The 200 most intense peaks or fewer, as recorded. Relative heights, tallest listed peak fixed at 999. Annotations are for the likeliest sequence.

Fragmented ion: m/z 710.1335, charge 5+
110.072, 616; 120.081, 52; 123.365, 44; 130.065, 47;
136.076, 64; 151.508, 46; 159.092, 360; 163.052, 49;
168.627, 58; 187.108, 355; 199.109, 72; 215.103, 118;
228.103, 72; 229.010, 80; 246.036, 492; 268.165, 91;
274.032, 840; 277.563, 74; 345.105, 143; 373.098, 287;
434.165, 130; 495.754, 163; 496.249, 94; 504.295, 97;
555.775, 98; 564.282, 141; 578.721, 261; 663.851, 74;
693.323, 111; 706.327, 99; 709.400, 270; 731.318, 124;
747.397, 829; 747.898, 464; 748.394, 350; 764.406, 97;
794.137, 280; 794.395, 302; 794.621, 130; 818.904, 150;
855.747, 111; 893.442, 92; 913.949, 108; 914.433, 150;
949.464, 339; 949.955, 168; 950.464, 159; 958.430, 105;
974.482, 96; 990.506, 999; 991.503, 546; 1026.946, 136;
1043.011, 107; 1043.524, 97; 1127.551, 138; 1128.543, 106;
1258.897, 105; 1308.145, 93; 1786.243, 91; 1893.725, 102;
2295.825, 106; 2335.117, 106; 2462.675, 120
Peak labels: imm. H = 110.072, imm. Y = 136.076, imm. W = 159.092, internal PAV = 268.165, y9(2+) = 495.754, internal PAVVH = 504.295, y10-NH3(2+) = 555.775, y10(2+) = 564.282, precursor-H2O(5+) = 706.327, b6 = 731.318, y14(2+) = 747.397, y14(2+) isotope = 747.898, y14(2+) 2nd isotope = 748.394, y7 = 764.406, y24(3+) = 855.747, y8 = 893.442, y17(2+) = 913.949, y18(2+) = 949.464, y9 = 990.506, y9 isotope = 991.503, b18(2+) = 1026.946, y10 = 1127.551
Sequences that fit:
1. NC(cam)VNKDHLTAATHWASMDPAVVHPELNGAAYR as its M+1 isotope - 75%
2. NC(cam)VN(deam)KDHLTAATHWASMDPAVVHPELNGAAYR - 5%
3. N(deam)C(cam)VNKDHLTAATHWASMDPAVVHPELNGAAYR - 5%
From protein: C-terminal-binding protein 1 (CTBP1, Q13363) | Protein's organism: Homo sapiens

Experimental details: Organism: Homo sapiens. Peptides were produced with trypsin as the protease. How were the ions fragmented? By HCD.